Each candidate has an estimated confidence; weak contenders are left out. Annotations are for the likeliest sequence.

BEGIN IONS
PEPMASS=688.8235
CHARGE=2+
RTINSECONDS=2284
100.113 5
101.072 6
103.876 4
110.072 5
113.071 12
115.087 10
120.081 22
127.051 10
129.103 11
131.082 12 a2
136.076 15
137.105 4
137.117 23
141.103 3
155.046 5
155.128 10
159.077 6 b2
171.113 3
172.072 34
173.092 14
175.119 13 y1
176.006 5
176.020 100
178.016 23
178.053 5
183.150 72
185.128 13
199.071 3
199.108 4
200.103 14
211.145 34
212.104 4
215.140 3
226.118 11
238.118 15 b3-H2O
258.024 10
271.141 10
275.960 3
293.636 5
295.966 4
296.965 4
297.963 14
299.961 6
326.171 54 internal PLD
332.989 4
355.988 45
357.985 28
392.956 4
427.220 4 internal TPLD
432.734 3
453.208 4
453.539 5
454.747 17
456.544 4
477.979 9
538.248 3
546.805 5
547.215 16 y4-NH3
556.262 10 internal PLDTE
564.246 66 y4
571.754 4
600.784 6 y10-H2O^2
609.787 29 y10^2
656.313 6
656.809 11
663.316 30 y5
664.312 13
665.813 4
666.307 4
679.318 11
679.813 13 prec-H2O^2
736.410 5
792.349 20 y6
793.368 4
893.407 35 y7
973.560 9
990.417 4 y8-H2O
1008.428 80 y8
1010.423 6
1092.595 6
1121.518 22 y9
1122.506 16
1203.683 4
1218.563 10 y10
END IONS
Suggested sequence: GTPLDTEVPM[+31.9898]ER, probability 85%
Modifications: dioxidation on M10 | Elemental formula: C56H93N15O23S | Theoretical neutral mass: 1375.6289 Da | Mass error: +2.5 ppm | Bond coverage: 8 of 11 | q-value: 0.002 | From protein: Pyruvate carboxylase, mitochondrial (PC, P11498) | Order taken from the database: G1-T2, P9-E11

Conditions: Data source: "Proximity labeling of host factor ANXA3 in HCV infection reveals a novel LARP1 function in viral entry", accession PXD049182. Sample details: organism: Homo sapiens; hepatitis C virus; strain: Huh7.5; material: cell lysate streptavidin pull-down; extract: biotinylated proteins, streptavidin enrichment, in-gel trypsin digest. Proteins were proteolysed with trypsin. Note that the data were acquired on Q Exactive with HCD fragmentation.